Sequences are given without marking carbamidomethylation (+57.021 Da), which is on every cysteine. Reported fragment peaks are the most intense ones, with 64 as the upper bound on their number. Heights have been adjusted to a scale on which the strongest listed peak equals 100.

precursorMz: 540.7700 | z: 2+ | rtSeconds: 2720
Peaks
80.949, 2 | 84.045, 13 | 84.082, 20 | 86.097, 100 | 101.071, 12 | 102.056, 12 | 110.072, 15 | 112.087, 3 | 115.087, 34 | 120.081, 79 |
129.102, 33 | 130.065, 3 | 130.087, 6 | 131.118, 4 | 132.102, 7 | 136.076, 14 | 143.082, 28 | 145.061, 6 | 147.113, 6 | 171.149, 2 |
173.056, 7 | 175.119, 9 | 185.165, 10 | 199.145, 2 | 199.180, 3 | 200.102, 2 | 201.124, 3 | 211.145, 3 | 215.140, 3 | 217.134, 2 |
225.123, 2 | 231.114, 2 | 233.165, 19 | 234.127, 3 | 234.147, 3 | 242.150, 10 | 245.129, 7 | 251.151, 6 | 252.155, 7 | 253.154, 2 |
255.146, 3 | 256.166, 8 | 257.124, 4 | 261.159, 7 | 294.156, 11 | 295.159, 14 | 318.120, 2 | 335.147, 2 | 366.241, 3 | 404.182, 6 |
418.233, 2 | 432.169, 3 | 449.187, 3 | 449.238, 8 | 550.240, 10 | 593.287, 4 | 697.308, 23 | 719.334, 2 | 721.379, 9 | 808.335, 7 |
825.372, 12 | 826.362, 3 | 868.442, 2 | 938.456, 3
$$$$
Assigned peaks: 175.119 y1 +R; 335.147 y2 +C; 449.187 y3 +N; 550.240 y4 +T; 697.308 y5 +F; 825.372 y6 +Q; 938.456 y7 +L; 143.082 b1 +[+43.0058]-V; 256.166 b2 +L; 318.120 y2-NH3; 432.169 y3-NH3; 808.335 y6-NH3; 404.182 y6-H2O^2+; 115.087 a1; 242.150 LQ internal; 84.045 immonium Q-NH3; 86.097 immonium L/I; 101.071 immonium Q; 112.087 immonium R-NH3; 120.081 immonium F
Match: [+43.0058]-VLQFTNCR
Match probability: 90%
Molecular formula: C45H73N15O14S | Monoisotopic mass: 1079.5182 Da | From protein: N-acetylglucosamine-6-phosphate deacetylase (AMDHD2, Q9Y303) | Residues: 12-19 | Protein's organism: Homo sapiens | Residues whose order the peaks leave open: none

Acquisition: The origin of the sample is Homo sapiens. Sample details: material: lung tissue; clinical group: lung squamous cell carcinoma tumor; method: label-free LC-MS/MS, Q Exactive, basic reversed-phase fractionation; fraction: bRPLC fraction 11. Digestion: trypsin. Fragmented by HCD.